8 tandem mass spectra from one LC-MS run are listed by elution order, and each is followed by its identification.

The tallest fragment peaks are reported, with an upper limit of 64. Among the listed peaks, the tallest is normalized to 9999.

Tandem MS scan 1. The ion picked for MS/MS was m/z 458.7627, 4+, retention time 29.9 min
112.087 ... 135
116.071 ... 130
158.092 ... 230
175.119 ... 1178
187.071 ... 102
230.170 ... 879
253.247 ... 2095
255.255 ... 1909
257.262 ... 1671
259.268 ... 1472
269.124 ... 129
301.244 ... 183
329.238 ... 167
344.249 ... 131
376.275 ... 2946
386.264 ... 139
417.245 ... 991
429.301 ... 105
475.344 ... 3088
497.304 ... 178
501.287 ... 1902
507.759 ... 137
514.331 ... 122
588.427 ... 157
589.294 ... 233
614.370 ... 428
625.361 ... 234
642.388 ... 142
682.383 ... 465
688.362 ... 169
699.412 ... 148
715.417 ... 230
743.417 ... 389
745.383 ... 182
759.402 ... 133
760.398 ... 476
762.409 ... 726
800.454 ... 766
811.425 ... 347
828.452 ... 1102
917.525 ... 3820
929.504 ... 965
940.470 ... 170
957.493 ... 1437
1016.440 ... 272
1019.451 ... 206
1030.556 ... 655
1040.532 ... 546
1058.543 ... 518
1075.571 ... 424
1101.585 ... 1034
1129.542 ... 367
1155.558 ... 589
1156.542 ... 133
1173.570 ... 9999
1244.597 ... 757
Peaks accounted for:
m/z 376.28: y1 +K[TMT6plex]
m/z 475.34: y2 +V
m/z 588.43: y3 +I
m/z 514.33: b2 +[TMT6plex]-RQ
m/z 642.39: b3 +Q
m/z 699.41: b4 +G
m/z 828.45: b5 +E
m/z 957.49: b6 +E
m/z 1058.54: b7 +T
m/z 1173.57: b8 +D
m/z 1244.60: b9 +A
m/z 497.30: b2-NH3
m/z 625.36: b3-NH3
m/z 682.38: b4-NH3
m/z 811.43: b5-NH3
m/z 940.47: b6-NH3
m/z 1040.53: b7-H2O
m/z 1155.56: b8-H2O
m/z 1156.54: b8-NH3
m/z 800.45: a5
m/z 929.50: a6
m/z 187.07: internal-GE
m/z 112.09: imm R-NH3
m/z 230.17: whole tag
Top hit: [TMT6plex]-RQQGEETDAIVK[TMT6plex], almost certain, 99%
Precursor error: +0.6 ppm

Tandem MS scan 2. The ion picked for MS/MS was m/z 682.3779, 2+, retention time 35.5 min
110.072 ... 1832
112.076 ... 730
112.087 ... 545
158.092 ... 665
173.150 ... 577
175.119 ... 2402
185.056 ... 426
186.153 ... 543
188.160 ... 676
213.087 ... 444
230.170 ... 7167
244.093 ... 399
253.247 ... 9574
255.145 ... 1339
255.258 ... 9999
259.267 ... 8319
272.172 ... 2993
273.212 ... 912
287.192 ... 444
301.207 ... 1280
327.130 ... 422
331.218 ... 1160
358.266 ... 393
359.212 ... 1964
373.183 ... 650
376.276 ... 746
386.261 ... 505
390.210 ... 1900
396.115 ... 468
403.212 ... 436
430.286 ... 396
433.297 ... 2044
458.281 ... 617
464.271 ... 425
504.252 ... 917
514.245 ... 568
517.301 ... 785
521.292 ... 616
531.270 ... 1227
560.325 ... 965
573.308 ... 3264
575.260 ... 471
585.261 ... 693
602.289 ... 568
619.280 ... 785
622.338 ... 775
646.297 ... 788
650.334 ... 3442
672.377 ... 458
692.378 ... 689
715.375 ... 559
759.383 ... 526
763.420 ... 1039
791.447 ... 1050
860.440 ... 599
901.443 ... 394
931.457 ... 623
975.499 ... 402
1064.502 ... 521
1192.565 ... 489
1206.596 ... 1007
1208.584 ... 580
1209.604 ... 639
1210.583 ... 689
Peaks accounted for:
m/z 376.28: y1 +K[TMT6plex]
m/z 433.30: y2 +G
m/z 692.38: y5 +GSD
m/z 791.45: y6 +V
m/z 359.21: b1 +[TMT6plex]-E
m/z 458.28: b2 +V
m/z 573.31: b3 +D
m/z 672.38: b4 +V
m/z 931.46: b7 +GSD
m/z 358.27: y1-H2O
m/z 331.22: a1
m/z 430.29: a2
m/z 230.17: whole tag
Top hit: [TMT6plex]-EVDVGSDGK[TMT6plex], highly likely, 90%
Precursor error: +1.2 ppm
Organism: Pisum sativum
Probably co-isolated: [TMT6plex]-AYGELPDNTR [z=2] - y1 175.12, y3 390.21, b2 464.27, b3 521.29, y5 602.29, b4 650.33, y6 715.38, b5 763.42, y8 901.44, b7 975.50, y9 1064.50

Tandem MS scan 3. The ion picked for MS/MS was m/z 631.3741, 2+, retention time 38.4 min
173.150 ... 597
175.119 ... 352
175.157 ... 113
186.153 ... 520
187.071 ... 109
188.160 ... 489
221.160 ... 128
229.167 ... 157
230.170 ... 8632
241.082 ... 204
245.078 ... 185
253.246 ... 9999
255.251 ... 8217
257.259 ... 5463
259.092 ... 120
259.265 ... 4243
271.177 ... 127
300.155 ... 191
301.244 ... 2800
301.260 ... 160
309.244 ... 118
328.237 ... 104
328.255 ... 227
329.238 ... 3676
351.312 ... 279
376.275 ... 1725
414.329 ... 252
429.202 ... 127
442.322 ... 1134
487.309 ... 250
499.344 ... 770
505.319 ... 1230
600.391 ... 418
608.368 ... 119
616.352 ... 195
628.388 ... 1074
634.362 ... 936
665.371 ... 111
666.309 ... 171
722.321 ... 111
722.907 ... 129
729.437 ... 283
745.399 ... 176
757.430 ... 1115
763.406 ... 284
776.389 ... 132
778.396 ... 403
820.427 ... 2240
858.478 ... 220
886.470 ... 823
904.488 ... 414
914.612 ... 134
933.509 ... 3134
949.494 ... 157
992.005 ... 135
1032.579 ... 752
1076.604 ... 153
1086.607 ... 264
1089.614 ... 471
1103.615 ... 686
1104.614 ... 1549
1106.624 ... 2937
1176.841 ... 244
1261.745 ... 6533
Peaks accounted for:
m/z 376.28: y1 +K[TMT6plex]
m/z 505.32: y2 +E
m/z 634.36: y3 +E
m/z 763.41: y4 +E
m/z 820.43: y5 +G
m/z 933.51: y6 +L
m/z 329.24: b1 +[TMT6plex]-V
m/z 442.32: b2 +L
m/z 499.34: b3 +G
m/z 628.39: b4 +E
m/z 757.43: b5 +E
m/z 886.47: b6 +E
m/z 487.31: y2-H2O
m/z 616.35: y3-H2O
m/z 745.40: y4-H2O
m/z 301.24: a1
m/z 414.33: a2
m/z 600.39: a4
m/z 729.44: a5
m/z 858.48: a6
m/z 1261.75: precursor
m/z 300.16: internal-LGE
m/z 230.17: whole tag
Top hit: [TMT6plex]-VLGEEEK[TMT6plex], almost certain, 99%
Precursor error: +0.4 ppm
Organism: Pisum sativum

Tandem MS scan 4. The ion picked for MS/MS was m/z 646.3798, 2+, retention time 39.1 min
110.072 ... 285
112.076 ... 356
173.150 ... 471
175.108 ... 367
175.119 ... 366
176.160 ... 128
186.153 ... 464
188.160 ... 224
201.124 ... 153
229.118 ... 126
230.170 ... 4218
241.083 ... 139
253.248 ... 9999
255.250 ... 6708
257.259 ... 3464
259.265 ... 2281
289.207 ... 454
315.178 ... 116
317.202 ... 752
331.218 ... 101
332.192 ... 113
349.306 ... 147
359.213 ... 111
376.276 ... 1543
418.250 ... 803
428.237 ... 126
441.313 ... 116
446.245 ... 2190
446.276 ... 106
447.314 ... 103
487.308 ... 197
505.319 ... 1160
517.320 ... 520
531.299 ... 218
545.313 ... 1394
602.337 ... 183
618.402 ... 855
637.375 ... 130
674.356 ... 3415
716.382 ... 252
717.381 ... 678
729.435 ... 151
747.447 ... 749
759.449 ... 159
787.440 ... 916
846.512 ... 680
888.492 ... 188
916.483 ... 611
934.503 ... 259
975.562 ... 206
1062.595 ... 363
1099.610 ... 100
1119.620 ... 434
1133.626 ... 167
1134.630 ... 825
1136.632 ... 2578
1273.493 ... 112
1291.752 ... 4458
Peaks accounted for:
m/z 376.28: y1 +K[TMT6plex]
m/z 505.32: y2 +E
m/z 618.40: y3 +I
m/z 747.45: y4 +E
m/z 846.51: y5 +V
m/z 975.56: y6 +E
m/z 317.20: b1 +[TMT6plex]-S
m/z 446.25: b2 +E
m/z 545.31: b3 +V
m/z 674.36: b4 +E
m/z 787.44: b5 +I
m/z 916.48: b6 +E
m/z 487.31: y2-H2O
m/z 729.44: y4-H2O
m/z 428.24: b2-H2O
m/z 289.21: a1
m/z 418.25: a2
m/z 517.32: a3
m/z 759.45: a5
m/z 888.49: a6
m/z 637.38: precursor-H2O 2+
m/z 1291.75: precursor
m/z 230.17: whole tag
Top hit: [TMT6plex]-SEVEIEK[TMT6plex], highly likely, 95%
Precursor error: +1.1 ppm
Organism: Pisum sativum

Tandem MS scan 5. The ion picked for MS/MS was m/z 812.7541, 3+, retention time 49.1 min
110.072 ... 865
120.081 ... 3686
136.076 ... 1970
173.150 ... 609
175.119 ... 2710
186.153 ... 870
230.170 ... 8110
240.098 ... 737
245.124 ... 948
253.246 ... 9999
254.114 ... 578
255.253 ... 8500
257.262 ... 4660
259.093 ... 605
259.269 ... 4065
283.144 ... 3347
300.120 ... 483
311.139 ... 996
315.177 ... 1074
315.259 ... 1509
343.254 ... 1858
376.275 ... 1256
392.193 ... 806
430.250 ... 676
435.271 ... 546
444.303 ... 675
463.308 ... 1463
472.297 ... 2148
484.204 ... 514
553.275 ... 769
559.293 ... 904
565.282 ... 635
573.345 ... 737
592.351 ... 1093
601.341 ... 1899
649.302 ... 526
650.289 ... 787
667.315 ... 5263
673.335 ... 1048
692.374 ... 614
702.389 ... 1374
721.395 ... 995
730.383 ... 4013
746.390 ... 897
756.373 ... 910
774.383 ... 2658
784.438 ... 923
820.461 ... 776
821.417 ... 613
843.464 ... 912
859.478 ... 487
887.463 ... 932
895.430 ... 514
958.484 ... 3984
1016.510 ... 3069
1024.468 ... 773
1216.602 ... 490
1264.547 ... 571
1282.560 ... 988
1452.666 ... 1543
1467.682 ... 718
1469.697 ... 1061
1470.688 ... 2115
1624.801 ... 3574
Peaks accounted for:
m/z 376.28: y1 +K[TMT6plex]
m/z 463.31: y2 +S
m/z 592.35: y3 +E
m/z 721.40: y4 +E
m/z 820.46: y5 +V
m/z 430.25: b2 +[TMT6plex]-AE
m/z 559.29: b3 +E
m/z 673.34: b4 +N
m/z 774.38: b5 +T
m/z 887.46: b6 +L
m/z 1016.51: b7 +E
m/z 756.37: b5-H2O
m/z 746.39: a5
m/z 859.48: a6
m/z 230.17: whole tag
Top hit: [TMT6plex]-AEENTLEPSSETVVEESK[TMT6plex], highly likely, 90%
Precursor error: +3.4 ppm
Organism: Pisum sativum
Probably co-isolated: [TMT6plex]-LEEEIDNGSFSR [z=2] - y1 175.12, b2 472.30, y5 553.28, b3 601.34, y6 667.32, b4 730.38, b5 843.46, y8 895.43, y9 1024.47, y11 1282.56

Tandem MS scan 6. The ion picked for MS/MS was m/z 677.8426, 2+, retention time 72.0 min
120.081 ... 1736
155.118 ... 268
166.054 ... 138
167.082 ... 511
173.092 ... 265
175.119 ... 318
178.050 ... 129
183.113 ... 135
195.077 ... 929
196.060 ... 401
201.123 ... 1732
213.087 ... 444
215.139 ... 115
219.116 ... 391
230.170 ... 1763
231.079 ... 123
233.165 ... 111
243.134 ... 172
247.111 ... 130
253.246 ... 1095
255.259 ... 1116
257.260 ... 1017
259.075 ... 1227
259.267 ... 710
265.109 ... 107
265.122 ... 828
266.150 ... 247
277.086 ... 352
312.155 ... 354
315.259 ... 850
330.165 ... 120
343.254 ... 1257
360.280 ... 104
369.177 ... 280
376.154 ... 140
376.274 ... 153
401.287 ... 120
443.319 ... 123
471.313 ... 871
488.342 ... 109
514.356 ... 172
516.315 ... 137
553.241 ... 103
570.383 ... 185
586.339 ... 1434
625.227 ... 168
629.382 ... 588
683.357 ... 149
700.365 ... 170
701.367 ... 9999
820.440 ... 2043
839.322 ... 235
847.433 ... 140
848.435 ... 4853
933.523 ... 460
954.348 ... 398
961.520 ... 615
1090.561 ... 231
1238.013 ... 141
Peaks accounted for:
m/z 265.12: y2 +M[Oxidation]V
m/z 343.25: b1 +[TMT6plex]-I
m/z 471.31: b2 +Q
m/z 586.34: b3 +D
m/z 701.37: b4 +D
m/z 848.44: b5 +F
m/z 961.52: b6 +I
m/z 1090.56: b7 +E
m/z 201.12: y2-CH4SO
m/z 247.11: y2-H2O
m/z 330.17: y3-CH4SO
m/z 376.15: y3-H2O
m/z 683.36: b4-H2O
m/z 315.26: a1
m/z 443.32: a2
m/z 820.44: a5
m/z 933.52: a6
m/z 215.14: internal-IE-CO
m/z 243.13: internal-IE
m/z 259.08: internal-EM[Oxidation]-H2O
m/z 277.09: internal-EM[Oxidation]
m/z 120.08: imm F
m/z 230.17: whole tag
Top hit: [TMT6plex]-IQDDFIEM[Oxidation]V, almost certain, 99%
Precursor error: +1.3 ppm
Organism: Pisum sativum

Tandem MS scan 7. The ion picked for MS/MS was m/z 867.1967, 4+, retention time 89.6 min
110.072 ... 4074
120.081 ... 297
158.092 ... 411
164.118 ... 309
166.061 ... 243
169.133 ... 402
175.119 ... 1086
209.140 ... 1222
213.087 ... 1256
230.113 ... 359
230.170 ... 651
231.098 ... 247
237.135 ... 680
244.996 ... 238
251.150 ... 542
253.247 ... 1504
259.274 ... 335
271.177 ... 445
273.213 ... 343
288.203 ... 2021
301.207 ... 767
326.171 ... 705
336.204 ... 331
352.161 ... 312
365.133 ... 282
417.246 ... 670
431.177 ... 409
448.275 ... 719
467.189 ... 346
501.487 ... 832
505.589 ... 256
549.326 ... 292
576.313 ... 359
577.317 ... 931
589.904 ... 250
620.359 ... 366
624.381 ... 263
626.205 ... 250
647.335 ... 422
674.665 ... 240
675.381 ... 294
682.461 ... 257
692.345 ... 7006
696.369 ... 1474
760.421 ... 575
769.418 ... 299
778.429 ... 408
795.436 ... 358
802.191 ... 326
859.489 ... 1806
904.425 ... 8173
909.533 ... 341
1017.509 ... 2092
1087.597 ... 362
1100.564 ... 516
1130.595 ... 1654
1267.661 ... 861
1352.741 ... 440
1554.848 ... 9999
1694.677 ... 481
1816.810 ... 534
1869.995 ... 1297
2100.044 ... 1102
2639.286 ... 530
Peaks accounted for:
m/z 175.12: y1 +R
m/z 288.20: y2 +L
m/z 417.25: y3 +E
m/z 647.34: y5 +TE
m/z 760.42: y6 +I
m/z 859.49: y7 +V
m/z 1087.60: y9 +LD
m/z 1554.85: y13
m/z 1870.00: y16 +TVD
m/z 2100.04: y18 +DD
m/z 301.21: b1 +[TMT6plex]-A
m/z 448.28: b2 +F
m/z 577.32: b3 +E
m/z 692.35: b4 +D
m/z 904.43: b6 +PD
m/z 1017.51: b7 +I
m/z 1130.60: b8 +I
m/z 1267.66: b9 +H
m/z 158.09: y1-NH3
m/z 271.18: y2-NH3
m/z 769.42: y13-NH3 2+
m/z 273.21: a1
m/z 549.33: a3
m/z 209.14: internal-HV-CO
m/z 213.09: internal-DP
m/z 231.10: internal-TE
m/z 237.14: internal-HV
m/z 251.15: internal-IH
m/z 326.17: internal-PDI
m/z 352.16: internal-HVD
m/z 431.18: internal-VDDT
m/z 467.19: internal-HVDD
m/z 576.31: internal-PDIIH
m/z 675.38: internal-PDIIHV
m/z 696.37: internal-PVRDLD
m/z 110.07: imm H
m/z 120.08: imm F
m/z 230.17: whole tag
Top hit: [TMT6plex]-AFEDPDIIHVDDTVDPVRDLDVITEELR, almost certain, 99%
Precursor error: +1.8 ppm
Organism: Pisum sativum

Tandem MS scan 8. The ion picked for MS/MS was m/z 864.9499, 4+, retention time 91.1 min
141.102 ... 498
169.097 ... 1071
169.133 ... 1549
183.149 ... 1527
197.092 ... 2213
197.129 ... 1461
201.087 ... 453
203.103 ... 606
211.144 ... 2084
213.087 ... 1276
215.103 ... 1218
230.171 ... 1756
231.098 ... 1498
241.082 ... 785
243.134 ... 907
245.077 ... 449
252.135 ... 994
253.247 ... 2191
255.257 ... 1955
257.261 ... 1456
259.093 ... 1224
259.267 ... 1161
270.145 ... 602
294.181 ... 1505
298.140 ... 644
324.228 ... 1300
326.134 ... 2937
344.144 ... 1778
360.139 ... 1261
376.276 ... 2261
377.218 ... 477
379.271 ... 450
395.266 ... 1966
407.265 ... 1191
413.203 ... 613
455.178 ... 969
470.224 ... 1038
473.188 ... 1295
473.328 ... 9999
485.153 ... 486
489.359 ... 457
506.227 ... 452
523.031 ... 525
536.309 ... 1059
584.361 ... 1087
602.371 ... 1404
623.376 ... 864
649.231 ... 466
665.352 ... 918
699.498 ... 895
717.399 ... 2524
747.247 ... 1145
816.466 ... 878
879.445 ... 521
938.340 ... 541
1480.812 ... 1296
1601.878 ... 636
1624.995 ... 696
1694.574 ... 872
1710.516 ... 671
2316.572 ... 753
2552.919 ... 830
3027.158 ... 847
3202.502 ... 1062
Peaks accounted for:
m/z 376.28: y1 +K[TMT6plex]
m/z 473.33: y2 +P
m/z 602.37: y3 +E
m/z 717.40: y4 +D
m/z 816.47: y5 +V
m/z 1480.81: y11
m/z 215.10: b2 +[Acetyl]-AT
m/z 344.14: b3 +E
m/z 473.19: b4 +E
m/z 584.36: y3-H2O
m/z 197.09: b2-H2O
m/z 326.13: b3-H2O
m/z 455.18: b4-H2O
m/z 252.14: internal-PAT-H2O
m/z 270.15: internal-PAT
m/z 294.18: internal-PPV
m/z 298.14: internal-EPA
m/z 324.23: internal-PII
m/z 360.14: internal-TEE
m/z 395.27: internal-PIIA
m/z 407.27: internal-PPVL
m/z 413.20: internal-EPVS
m/z 470.22: internal-PATAE
m/z 536.31: internal-PPVLE
m/z 623.38: internal-PIIAVE
m/z 665.35: internal-PPVLEE
m/z 230.17: whole tag
Top hit: [Acetyl]-ATEEPIIAVEPVSEPATAEPPVLEEVDEPK[TMT6plex], highly likely, 90%
Precursor error: +1.6 ppm

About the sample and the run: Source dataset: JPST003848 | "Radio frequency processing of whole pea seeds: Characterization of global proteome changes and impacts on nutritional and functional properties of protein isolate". Sample: Lathyrus oleraceus subsp. oleraceus. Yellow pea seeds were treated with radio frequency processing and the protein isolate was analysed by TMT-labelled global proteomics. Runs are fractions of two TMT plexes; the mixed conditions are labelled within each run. Protease: trypsin. Tandem mass spectra were obtained on Q Exactive.